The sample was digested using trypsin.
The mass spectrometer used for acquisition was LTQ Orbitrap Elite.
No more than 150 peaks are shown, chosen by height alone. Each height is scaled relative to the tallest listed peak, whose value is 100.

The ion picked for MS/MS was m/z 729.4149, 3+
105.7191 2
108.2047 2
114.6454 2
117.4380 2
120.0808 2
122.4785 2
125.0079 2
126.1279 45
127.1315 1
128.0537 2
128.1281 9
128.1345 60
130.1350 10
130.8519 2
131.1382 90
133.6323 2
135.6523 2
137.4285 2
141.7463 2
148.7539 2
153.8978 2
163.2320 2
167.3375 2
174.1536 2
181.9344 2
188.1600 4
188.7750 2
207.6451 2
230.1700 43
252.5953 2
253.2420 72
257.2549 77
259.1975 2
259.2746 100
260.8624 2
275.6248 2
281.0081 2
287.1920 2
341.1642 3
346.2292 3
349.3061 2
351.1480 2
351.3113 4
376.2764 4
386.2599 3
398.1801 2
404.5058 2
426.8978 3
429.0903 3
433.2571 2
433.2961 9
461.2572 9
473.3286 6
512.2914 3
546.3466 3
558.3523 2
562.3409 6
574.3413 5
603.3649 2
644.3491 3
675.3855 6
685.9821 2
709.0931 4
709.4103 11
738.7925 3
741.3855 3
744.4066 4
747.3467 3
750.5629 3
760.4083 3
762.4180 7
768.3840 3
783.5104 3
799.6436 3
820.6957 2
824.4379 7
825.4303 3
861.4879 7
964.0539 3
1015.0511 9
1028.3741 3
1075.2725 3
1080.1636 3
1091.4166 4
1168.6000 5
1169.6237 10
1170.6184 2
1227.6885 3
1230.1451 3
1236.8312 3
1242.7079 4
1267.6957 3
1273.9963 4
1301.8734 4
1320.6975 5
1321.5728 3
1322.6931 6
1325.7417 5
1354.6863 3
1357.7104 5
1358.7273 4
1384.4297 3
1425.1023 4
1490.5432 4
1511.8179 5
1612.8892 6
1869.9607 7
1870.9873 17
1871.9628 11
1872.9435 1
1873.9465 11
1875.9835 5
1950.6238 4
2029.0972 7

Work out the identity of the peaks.
y1 +K[TMT6plex] 376.2764, y2 +G 433.2961, y3 +E 562.3409, y4 +F 709.4103, y5 +D 824.4379, y8 +GSK[TMT6plex] 1325.7417, y11 +TSV 1612.8892, b1 +[TMT6plex]-G 287.1920, b3 +SS 461.2572, b4 +L 574.3413, b5 +T 675.3855, b6 +S 762.4180, b7 +V 861.4879, b6-H2O 744.4066, a1 259.1975, a2 346.2292, a3 433.2571, a4 546.3466, imm(F) 120.0808, whole tag 230.1700, tag reporter 126.1279, tag reporter 127.1315, tag reporter 128.1281, tag reporter 128.1345, tag reporter 130.1350, tag reporter 131.1382

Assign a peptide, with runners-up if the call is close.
{"[TMT6plex]-GSSLTSVGSK[TMT6plex]DFEGK[TMT6plex]": 0.99}

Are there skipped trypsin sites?
1, on the C-terminal side of K10.

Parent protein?
NADH dehydrogenase (Ubiquinone) Fe-S protein 6 (MGAL_10B018221, A0A8B6BV15), residues 22 to 36.

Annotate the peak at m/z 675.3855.
m/z 675.3855 is identified as b5, representing the first 5 residues (GSSLT), charge 1+.

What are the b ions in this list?
b1, b3, b4, b5, b6 and b7.